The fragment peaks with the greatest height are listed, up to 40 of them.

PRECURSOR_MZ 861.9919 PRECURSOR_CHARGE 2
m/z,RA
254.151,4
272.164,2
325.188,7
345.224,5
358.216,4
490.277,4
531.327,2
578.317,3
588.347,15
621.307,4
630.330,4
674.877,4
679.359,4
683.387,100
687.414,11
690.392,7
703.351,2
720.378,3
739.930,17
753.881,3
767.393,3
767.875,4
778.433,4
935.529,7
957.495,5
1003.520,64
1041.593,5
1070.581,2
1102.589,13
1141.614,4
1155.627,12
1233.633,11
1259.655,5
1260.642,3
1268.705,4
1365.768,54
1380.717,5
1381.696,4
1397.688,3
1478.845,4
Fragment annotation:
345.224 y(3) +GLR
531.327 y(5) +SV
588.347 y(6) +G
687.414 y(7) +V
1041.593 y(8) +K[Biotin]
1155.627 y(9) +N
578.317 y(9)²⁺
1268.705 y(10) +I
1365.768 y(11) +P
683.387 y(11)²⁺
1478.845 y(12) +I
739.930 y(12)²⁺
358.216 b(3) +IMI
674.877 y(11)-NH3²⁺
325.188 PIN internal
679.359 PINK[Biotin] internal
778.433 PINK[Biotin]V internal
Candidate: IMIPINK[Biotin]VGSVGLR
Conf.: 90%
Alternative assignments: none in contention
Calculated monoisotopic mass: 1721.9685 Da | Precursor error: +0.5 ppm | Cleavages seen: 9 of 13 | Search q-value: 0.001 | Source protein: CarD family transcriptional regulator (BHS09_12625, A0A4Y6DDX4) | Species: Myxococcus xanthus | Stretches of unproven order: I1-M2, S10-V11, G12-R14

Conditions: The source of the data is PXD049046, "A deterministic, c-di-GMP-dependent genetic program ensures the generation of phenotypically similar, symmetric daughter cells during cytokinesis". Organism of origin: Myxococcus xanthus. Experimental condition: material: cells; treatment: biotin 100 µM and cephalexin 35 µg/ml; time: 4 h; medium: 1% CTT liquid medium; extract: streptavidin enrichment of biotinylated proteins, on-bead tryptic digest. Digestion was done with trypsin. The fragmentation method was HCD, and the measurements were made on Orbitrap Exploris 480.